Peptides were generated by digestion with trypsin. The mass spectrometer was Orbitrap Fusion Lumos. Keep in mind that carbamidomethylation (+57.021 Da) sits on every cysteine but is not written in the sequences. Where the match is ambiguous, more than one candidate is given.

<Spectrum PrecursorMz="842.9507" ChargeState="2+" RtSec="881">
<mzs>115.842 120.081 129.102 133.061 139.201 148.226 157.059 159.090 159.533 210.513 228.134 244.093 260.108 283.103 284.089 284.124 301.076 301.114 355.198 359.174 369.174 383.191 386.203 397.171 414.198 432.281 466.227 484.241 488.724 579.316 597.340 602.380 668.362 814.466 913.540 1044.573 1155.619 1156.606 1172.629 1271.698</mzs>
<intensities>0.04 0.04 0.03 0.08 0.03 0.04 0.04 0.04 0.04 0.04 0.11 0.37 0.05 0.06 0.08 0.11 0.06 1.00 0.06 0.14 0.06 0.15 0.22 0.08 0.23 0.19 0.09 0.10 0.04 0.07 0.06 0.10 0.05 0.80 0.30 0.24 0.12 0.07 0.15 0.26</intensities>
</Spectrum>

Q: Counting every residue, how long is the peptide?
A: 16 amino acid residues.

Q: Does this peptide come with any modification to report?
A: Negative.

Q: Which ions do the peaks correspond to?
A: 432.281 y4, 602.380 y6, 814.466 y8, 913.540 y9, 1044.573 y10, 1172.629 y11, 1271.698 y12, 244.093 b2, 301.114 b3, 414.198 b4, 129.102 y1-H2O, 283.103 b3-H2O, 284.089 b3-NH3, 397.171 b4-NH3, 386.203 a4, 228.134 int(VQ), 260.108 int(QM), 284.124 int(PDA), 359.174 int(VQM), 383.191 int(VPDA), 484.241 int(PDAVT)

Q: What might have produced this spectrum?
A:
- DQGLVQMVPDAVTLAK (secure)

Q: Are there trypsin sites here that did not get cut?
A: Zero missed sites.

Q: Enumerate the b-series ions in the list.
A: b2, b3 and b4.